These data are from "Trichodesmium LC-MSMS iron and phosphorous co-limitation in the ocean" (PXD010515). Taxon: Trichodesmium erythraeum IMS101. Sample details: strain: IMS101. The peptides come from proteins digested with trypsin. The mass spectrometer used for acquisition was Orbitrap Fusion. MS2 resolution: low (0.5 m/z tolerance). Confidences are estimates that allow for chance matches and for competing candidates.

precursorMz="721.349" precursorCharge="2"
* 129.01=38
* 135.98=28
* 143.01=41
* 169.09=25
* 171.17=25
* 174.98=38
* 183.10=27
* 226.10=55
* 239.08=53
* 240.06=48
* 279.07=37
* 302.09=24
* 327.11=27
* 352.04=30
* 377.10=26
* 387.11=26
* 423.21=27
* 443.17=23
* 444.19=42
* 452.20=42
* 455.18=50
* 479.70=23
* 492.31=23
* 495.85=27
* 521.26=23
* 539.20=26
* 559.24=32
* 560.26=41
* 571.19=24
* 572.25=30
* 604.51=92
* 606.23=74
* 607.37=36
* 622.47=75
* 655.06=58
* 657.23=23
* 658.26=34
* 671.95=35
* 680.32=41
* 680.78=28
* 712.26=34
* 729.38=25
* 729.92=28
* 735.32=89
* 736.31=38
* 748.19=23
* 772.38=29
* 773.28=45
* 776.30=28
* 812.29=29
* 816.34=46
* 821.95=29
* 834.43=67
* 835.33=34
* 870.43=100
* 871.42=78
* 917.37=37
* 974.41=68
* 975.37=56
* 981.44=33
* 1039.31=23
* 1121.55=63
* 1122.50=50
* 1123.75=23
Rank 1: QQFGM[Oxidation]VENAFVR [0.99]
Modified residues: oxidation on M5
Chemical formula: C63H96N18O19S
Source protein: Stress protein (Tery_5053, Q10UW4)
Protein's organism: Trichodesmium erythraeum
Peak identities:
* 129.01=38 = unassigned
* 135.98=28 = unassigned
* 143.01=41 = unassigned
* 169.09=25 = unassigned
* 171.17=25 = unassigned
* 174.98=38 = y(1)
* 183.10=27 = unassigned
* 226.10=55 = unassigned
* 239.08=53 = b(2)-H2O
* 240.06=48 = unassigned
* 279.07=37 = unassigned
* 302.09=24 = unassigned
* 327.11=27 = unassigned
* 352.04=30 = unassigned
* 377.10=26 = unassigned
* 387.11=26 = b(3)-NH3
* 423.21=27 = unassigned
* 443.17=23 = b(4)-H2O
* 444.19=42 = b(4)-NH3
* 452.20=42 = unassigned
* 455.18=50 = unassigned
* 479.70=23 = unassigned
* 492.31=23 = y(4)
* 495.85=27 = unassigned
* 521.26=23 = unassigned
* 539.20=26 = unassigned
* 559.24=32 = unassigned
* 560.26=41 = unassigned
* 571.19=24 = unassigned
* 572.25=30 = unassigned
* 604.51=92 = unassigned
* 606.23=74 = y(5)
* 607.37=36 = y(5) iso1
* 622.47=75 = unassigned
* 655.06=58 = unassigned
* 657.23=23 = y(11)++
* 658.26=34 = unassigned
* 671.95=35 = unassigned
* 680.32=41 = unassigned
* 680.78=28 = unassigned
* 712.26=34 = prec-H2O++
* 729.38=25 = unassigned
* 729.92=28 = unassigned
* 735.32=89 = y(6)
* 736.31=38 = y(6) iso1
* 748.19=23 = unassigned
* 772.38=29 = unassigned
* 773.28=45 = unassigned
* 776.30=28 = unassigned
* 812.29=29 = unassigned
* 816.34=46 = unassigned
* 821.95=29 = unassigned
* 834.43=67 = y(7)
* 835.33=34 = y(7) iso1
* 870.43=100 = unassigned
* 871.42=78 = unassigned
* 917.37=37 = unassigned
* 974.41=68 = unassigned
* 975.37=56 = unassigned
* 981.44=33 = y(8)
* 1039.31=23 = unassigned
* 1121.55=63 = unassigned
* 1122.50=50 = unassigned
* 1123.75=23 = unassigned